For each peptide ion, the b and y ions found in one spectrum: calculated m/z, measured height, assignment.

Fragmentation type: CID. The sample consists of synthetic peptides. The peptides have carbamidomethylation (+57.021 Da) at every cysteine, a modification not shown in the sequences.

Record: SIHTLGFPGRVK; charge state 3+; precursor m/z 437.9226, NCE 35
147.113 5 y(1)
169.595 1 b(3)(2+)
201.123 47 b(2)
220.119 1 b(4)(2+)
230.156 1 y(4)(2+)
246.181 5 y(2)
276.661 2 b(5)(2+)
278.682 502 y(5)(2+)
305.171 3 b(6)(2+)
338.182 55 b(3)
352.216 18 y(6)(2+)
378.706 46 b(7)(2+)
380.727 43 y(7)(2+)
402.282 4 y(3)
427.232 12 b(8)(2+)
459.304 78 y(4)
487.793 173 y(9)(2+)
533.793 7 b(10)(2+)
552.314 16 b(5)
556.322 999 y(10)(2+)
556.357 999 y(5)
583.327 25 b(11)(2+)
609.336 74 b(6)
612.864 3 y(11)(2+)
703.425 7 y(6)
756.404 116 b(7)
760.446 12 y(7)
873.531 6 y(8)
974.578 4 y(9)

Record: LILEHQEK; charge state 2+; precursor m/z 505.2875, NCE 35
147.113 8 y(1)
227.175 208 b(2)
271.140 14 y(4)(2+)
276.155 15 y(2)
303.684 1 b(5)(2+)
335.661 4 y(5)(2+)
340.259 37 b(3)
392.203 518 y(6)(2+)
404.214 47 y(3)
432.235 6 b(7)(2+)
448.745 179 y(7)(2+)
469.302 37 b(4)
541.273 213 y(4)
606.361 47 b(5)
670.315 269 y(5)
734.420 36 b(6)
783.400 999 y(6)
863.462 75 b(7)
896.484 29 y(7)

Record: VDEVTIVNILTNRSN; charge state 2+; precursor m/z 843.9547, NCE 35
344.145 113 b(3)
376.194 89 y(3)
409.230 8 y(7)(2+)
443.214 107 b(4)
466.251 2 y(8)(2+)
490.237 193 y(4)
544.261 70 b(5)
572.328 14 y(10)(2+)
591.284 615 y(5)
657.345 238 b(6)
672.386 22 y(12)(2+)
704.369 476 y(6)
734.412 999 b(13)(2+)
736.907 35 y(13)(2+)
756.414 255 b(7)
777.928 542 b(14)(2+)
794.420 41 y(14)(2+)
817.453 220 y(7)
870.457 65 b(8)
931.496 753 y(8)
983.541 337 b(9)
1030.564 658 y(9)
1096.625 357 b(10)
1143.648 226 y(10)
1197.672 111 b(11)
1244.696 275 y(11)
1311.715 80 b(12)
1343.764 31 y(12)
1467.817 52 b(13)
1472.807 3 y(13)
1554.849 3 b(14)

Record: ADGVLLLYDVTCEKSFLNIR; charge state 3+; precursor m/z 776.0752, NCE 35
244.093 17 b(3)
258.169 12 y(4)(2+)
288.203 17 y(2)
331.703 19 y(5)(2+)
343.161 72 b(4)
375.219 14 y(6)(2+)
402.246 15 y(3)
439.266 44 y(7)(2+)
456.245 92 b(5)
503.788 18 y(8)(2+)
515.330 58 y(4)
569.329 150 b(6)
583.803 316 y(9)(2+)
634.327 148 y(10)(2+)
662.398 158 y(5)
682.413 221 b(7)
683.861 126 y(11)(2+)
741.375 319 y(12)(2+)
749.430 193 y(6)
789.398 9 b(14)(2+)
822.906 999 y(13)(2+)
832.914 57 b(15)(2+)
845.477 82 b(8)
877.525 36 y(7)
879.448 902 y(14)(2+)
906.448 42 b(16)(2+)
935.990 962 y(15)(2+)
960.504 64 b(9)
1006.568 69 y(8)
1020.011 42 b(18)(2+)
1042.066 111 y(17)(2+)
1059.572 47 b(10)
1070.577 115 y(18)(2+)
1128.091 12 y(19)(2+)
1160.620 62 b(11)
1166.599 7 y(9)
1267.646 3 y(10)
1320.650 12 b(12)
1366.715 3 y(11)
1449.693 6 b(13)

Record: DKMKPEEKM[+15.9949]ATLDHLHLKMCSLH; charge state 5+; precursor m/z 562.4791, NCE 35
156.077 1 y(1)
168.426 3 b(4)(3+)
188.088 19 b(3)(2+)
244.129 95 b(2)
252.136 23 b(4)(2+)
259.125 24 y(6)(3+)
269.161 38 y(2)
286.806 18 b(7)(3+)
324.136 81 y(5)(2+)
342.505 50 y(8)(3+)
356.193 91 y(3)
365.184 37 b(6)(2+)
375.170 96 b(3)
378.516 24 b(9)(3+)
380.200 131 y(9)(3+)
388.183 65 y(6)(2+)
402.195 59 b(10)(3+)
429.705 74 b(7)(2+)
444.725 86 y(7)(2+)
464.229 82 y(11)(3+)
473.572 90 b(12)(3+)
501.923 201 y(12)(3+)
503.265 149 b(4)
513.255 580 y(8)(2+)
516.224 808 y(4)
535.606 172 y(13)(3+)
557.601 1 b(14)(3+)
567.270 47 b(9)(2+)
569.797 179 y(9)(2+)
595.295 191 b(15)(3+)
600.317 52 b(5)
602.789 203 b(10)(2+)
608.297 284 y(15)(3+)
638.326 274 y(10)(2+)
640.982 408 b(16)(3+)
647.264 999 y(5)
653.312 302 b(11)(2+)
678.676 283 b(17)(3+)
694.009 90 y(17)(3+)
695.840 175 y(11)(2+)
709.855 90 b(12)(2+)
721.375 276 b(18)(3+)
729.360 375 b(6)
737.024 136 y(18)(3+)
752.382 210 y(12)(2+)
765.055 162 b(19)(3+)
767.368 257 b(13)(2+)
769.375 580 y(19)(3+)
775.359 152 y(6)
802.905 88 y(13)(2+)
835.897 84 b(14)(2+)
838.424 75 y(14)(2+)
847.409 47 b(21)(3+)
855.753 91 y(21)(3+)
858.403 83 b(7)
888.443 58 y(7)
892.440 36 b(15)(2+)
898.451 25 y(22)(3+)
960.969 17 b(16)(2+)
986.498 39 b(8)
1017.511 17 b(17)(2+)
1025.502 27 y(8)
1040.510 5 y(17)(2+)
1081.558 2 b(18)(2+)
1138.586 7 y(9)
1147.079 1 b(19)(2+)
1153.558 2 y(19)(2+)
1204.570 2 b(10)
1270.610 4 b(21)(2+)
1275.645 3 y(10)
1305.618 3 b(11)
1390.672 1 y(11)
1418.702 3 b(12)
1533.729 1 b(13)

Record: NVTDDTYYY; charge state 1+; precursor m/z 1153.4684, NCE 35
345.145 4 y(2)
430.193 19 b(4)
508.208 5 y(3)
545.220 58 b(5)
609.255 15 y(4)
646.268 155 b(6)
724.282 14 y(5)
809.331 581 b(7)
839.309 23 y(6)
940.357 79 y(7)
972.395 999 b(8)
1039.426 6 y(8)

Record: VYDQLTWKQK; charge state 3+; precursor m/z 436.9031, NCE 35
147.113 4 y(1)
263.139 95 b(2)
275.171 4 y(2)
295.176 4 y(4)(2+)
345.700 8 y(5)(2+)
378.166 12 b(3)
402.242 10 y(6)(2+)
466.272 47 y(7)(2+)
506.225 9 b(4)
523.785 999 y(8)(2+)
581.798 4 b(9)(2+)
589.346 11 y(4)
605.317 657 y(9)(2+)
619.309 4 b(5)
690.393 8 y(5)
720.356 1 b(6)
803.477 2 y(6)
906.436 1 b(7)
931.536 1 y(7)
1034.531 1 b(8)

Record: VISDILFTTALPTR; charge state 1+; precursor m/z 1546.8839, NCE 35
486.303 13 y(4)
528.303 11 b(5)
557.341 12 y(5)
641.387 14 b(6)
658.388 22 y(6)
759.436 16 y(7)
788.455 11 b(7)
889.503 5 b(8)
906.504 20 y(8)
1019.588 29 y(9)
1061.588 11 b(10)
1132.672 999 y(10)
1174.672 9 b(11)
1247.699 47 y(11)
1271.725 1 b(12)
1334.731 20 y(12)
1372.772 1 b(13)
1447.816 9 y(13)

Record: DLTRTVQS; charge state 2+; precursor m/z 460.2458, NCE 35
229.118 101 b(2)
234.108 130 y(2)
294.161 3 b(5)(2+)
295.666 1 y(5)(2+)
330.166 35 b(3)
333.177 14 y(3)
343.695 39 b(6)(2+)
346.190 4 y(6)(2+)
402.732 10 y(7)(2+)
407.725 999 b(7)(2+)
434.225 46 y(4)
486.267 39 b(4)
587.315 46 b(5)
590.326 55 y(5)
686.383 391 b(6)
691.373 271 y(6)
804.457 1 y(7)
814.442 119 b(7)

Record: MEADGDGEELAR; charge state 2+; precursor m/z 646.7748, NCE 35
246.156 70 y(2)
261.090 327 b(2)
332.127 149 b(3)
337.677 2 y(6)(2+)
359.240 105 y(3)
395.190 1 y(7)(2+)
423.701 11 y(8)(2+)
447.154 172 b(4)
481.215 15 y(9)(2+)
488.283 178 y(4)
504.176 26 b(5)
516.733 131 y(10)(2+)
581.255 71 y(11)(2+)
617.325 69 y(5)
619.203 185 b(6)
674.347 402 y(6)
676.224 17 b(7)
789.374 143 y(7)
805.267 60 b(8)
846.395 485 y(8)
934.309 38 b(9)
961.422 421 y(9)
1032.459 999 y(10)
1047.394 44 b(10)
1118.431 45 b(11)
1161.502 79 y(11)

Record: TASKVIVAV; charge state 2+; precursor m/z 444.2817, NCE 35
173.092 319 b(2)
189.123 393 y(2)
244.147 8 b(5)(2+)
260.124 17 b(3)
288.192 137 y(3)
300.689 6 b(6)(2+)
350.224 47 b(7)(2+)
358.239 10 y(7)(2+)
385.742 759 b(8)(2+)
388.219 26 b(4)
393.758 10 y(8)(2+)
401.276 46 y(4)
487.287 55 b(5)
500.344 24 y(5)
600.372 214 b(6)
628.439 29 y(6)
699.440 761 b(7)
715.471 999 y(7)
770.477 489 b(8)
786.508 21 y(8)

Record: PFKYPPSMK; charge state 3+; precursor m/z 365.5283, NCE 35
139.580 1 y(2)(2+)
147.113 187 y(1)
183.096 17 y(3)(2+)
187.115 83 b(3)(2+)
231.623 14 y(4)(2+)
245.128 90 b(2)
268.647 161 b(4)(2+)
278.153 61 y(2)
280.149 999 y(5)(2+)
317.173 795 b(5)(2+)
365.700 3 b(6)(2+)
373.223 109 b(3)
409.216 72 b(7)(2+)
425.728 245 y(7)(2+)
462.238 997 y(4)
474.736 295 b(8)(2+)
499.262 696 y(8)(2+)
536.287 347 b(4)
559.291 260 y(5)
633.340 64 b(5)
722.354 122 y(6)
730.392 3 b(6)
817.424 9 b(7)
850.449 2 y(7)

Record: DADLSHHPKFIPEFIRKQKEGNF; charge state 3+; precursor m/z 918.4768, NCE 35
280.129 12 y(2)
297.648 6 y(5)(2+)
302.098 137 b(3)
320.140 23 b(6)(2+)
337.151 7 y(3)
388.670 15 b(7)(2+)
415.182 45 b(4)
437.196 5 b(8)(2+)
466.193 41 y(4)
501.244 30 b(9)(2+)
502.214 86 b(5)
503.775 38 y(8)(2+)
560.317 31 y(9)(2+)
574.778 55 b(10)(2+)
594.288 246 y(5)
631.320 198 b(11)(2+)
633.851 227 y(10)(2+)
639.273 358 b(6)
679.846 16 b(12)(2+)
698.373 15 y(11)(2+)
722.347 73 y(6)
746.899 416 y(12)(2+)
776.332 999 b(7)
850.442 242 y(7)
873.385 41 b(8)
876.975 100 y(14)(2+)
941.023 283 y(15)(2+)
1001.480 72 b(9)
1006.543 116 y(8)
1080.571 182 b(18)(2+)
1119.627 79 y(9)
1126.608 382 y(18)(2+)
1148.548 33 b(10)
1209.140 23 b(20)(2+)
1226.666 49 y(20)(2+)
1237.651 68 b(21)(2+)
1261.632 318 b(11)
1266.695 97 y(10)
1284.180 11 y(21)(2+)
1294.672 22 b(22)(2+)
1319.698 2 y(22)(2+)
1358.685 3 b(12)
1395.738 36 y(11)
1487.728 98 b(13)
1492.791 507 y(12)
1605.875 41 y(13)
1634.796 6 b(14)
1747.880 4 b(15)
1752.943 47 y(14)
1881.038 17 y(15)
1903.981 1 b(16)
1978.091 13 y(16)

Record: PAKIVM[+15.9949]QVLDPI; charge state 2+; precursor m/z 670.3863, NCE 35
229.155 341 y(2)
297.192 10 b(3)
344.182 150 y(3)
392.723 6 b(7)(2+)
410.276 10 b(4)
442.257 35 b(8)(2+)
457.266 15 y(4)
498.799 26 b(9)(2+)
509.345 37 b(5)
556.313 163 b(10)(2+)
556.334 163 y(5)
586.341 3 y(10)(2+)
604.839 100 b(11)(2+)
656.380 21 b(6)
684.393 7 y(6)
784.439 25 b(7)
831.428 30 y(7)
883.507 92 b(8)
930.496 10 y(8)
996.591 382 b(9)
1043.581 8 y(9)
1111.618 999 b(10)
1171.676 4 y(10)
1208.671 1 b(11)